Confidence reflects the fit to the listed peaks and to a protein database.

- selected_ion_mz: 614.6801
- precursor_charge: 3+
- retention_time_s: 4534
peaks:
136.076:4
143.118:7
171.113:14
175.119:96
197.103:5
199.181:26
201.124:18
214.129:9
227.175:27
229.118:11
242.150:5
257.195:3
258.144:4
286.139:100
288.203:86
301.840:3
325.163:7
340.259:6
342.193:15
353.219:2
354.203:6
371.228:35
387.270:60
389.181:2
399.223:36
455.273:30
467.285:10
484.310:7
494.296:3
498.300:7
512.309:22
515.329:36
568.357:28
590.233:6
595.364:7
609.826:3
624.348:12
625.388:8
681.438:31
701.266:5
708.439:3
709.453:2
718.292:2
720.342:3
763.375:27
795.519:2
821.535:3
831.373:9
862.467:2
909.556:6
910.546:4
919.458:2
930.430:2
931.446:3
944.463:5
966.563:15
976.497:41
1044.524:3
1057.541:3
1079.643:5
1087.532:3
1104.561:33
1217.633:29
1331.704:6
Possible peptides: {"LGDILILQGRPC(+47.98)QVIR": "90%"}
Mods: trioxidation on C12; Theoretical neutral mass: 1841.0193 Da; Precursor error: -0.5 ppm; Backbone bonds with an ion: 12 of 15; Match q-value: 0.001; Order taken from the database: L1-G2, G9-R10, P11-C12
Annotated peaks: 143.118 is a2+ | 171.113 is b2+ | 175.119 is y1+ | 199.181 is int. IL-CO | 201.124 is int. DI-CO | 214.129 is int. GR | 227.175 is int. IL | 229.118 is int. DI | 242.150 is int. LQ | 258.144 is a3+ | 286.139 is b3+ | 288.203 is y2+ | 340.259 is int. ILI | 371.228 is a4+ | 387.270 is y3+ | 399.223 is b4+ | 455.273 is int. LQGR | 484.310 is a5+ | 494.296 is b5-H2O+ | 498.300 is y4-NH3+ | 512.309 is b5+ | 515.329 is y4+ | 625.388 is b6+ | 763.375 is y6+ | 976.497 is y8+ | 1087.532 is y9-NH3+ | 1104.561 is y9+ | 1217.633 is y10+

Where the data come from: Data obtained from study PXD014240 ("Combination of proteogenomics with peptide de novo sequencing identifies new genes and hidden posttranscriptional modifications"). The sample comes from Sordaria macrospora. Sample details: strain: R19027 (wild type); genotype: wild type; genome: PRJNA391581; material: mycelium; time: 7 days; medium: BMM liquid medium; method: trypsin digestion, pH 8. The sample was digested using trypsin.